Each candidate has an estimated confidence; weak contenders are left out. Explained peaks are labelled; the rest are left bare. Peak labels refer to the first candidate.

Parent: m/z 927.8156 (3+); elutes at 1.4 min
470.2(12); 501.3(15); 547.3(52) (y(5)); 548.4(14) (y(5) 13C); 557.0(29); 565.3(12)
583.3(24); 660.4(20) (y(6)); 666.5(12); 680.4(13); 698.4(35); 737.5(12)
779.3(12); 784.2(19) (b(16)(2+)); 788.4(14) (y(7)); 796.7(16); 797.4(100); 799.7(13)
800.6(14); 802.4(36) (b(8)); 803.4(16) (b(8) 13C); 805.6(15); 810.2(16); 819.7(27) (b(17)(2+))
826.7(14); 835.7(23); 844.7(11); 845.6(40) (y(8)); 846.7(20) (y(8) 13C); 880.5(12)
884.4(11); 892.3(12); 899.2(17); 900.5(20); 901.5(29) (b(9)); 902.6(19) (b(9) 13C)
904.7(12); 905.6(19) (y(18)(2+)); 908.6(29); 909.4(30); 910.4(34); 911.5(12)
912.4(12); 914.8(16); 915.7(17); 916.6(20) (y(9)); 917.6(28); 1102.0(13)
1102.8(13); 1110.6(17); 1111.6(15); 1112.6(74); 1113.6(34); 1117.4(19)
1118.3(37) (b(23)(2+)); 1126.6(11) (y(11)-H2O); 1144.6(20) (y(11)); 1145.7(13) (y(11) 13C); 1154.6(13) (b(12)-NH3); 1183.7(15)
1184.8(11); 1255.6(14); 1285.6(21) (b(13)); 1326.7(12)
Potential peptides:
1) FAGDLGQLVAAQNPALAQ[+0.9840]VAGQIPSDTK - leaning, 75%
2) FAGDLGQLVAAQNPALAQVAGQIPSDTK as its M+1 isotope - doubtful, 5%
Neutral mass: 2780.425 Da

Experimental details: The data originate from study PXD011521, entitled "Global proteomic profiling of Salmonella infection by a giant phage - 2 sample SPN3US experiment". Peptides were generated by digestion with trypsin. The experiment used LTQ Orbitrap Velos as its mass spectrometer. Fragments were measured at unit resolution, so match them within 0.5 m/z.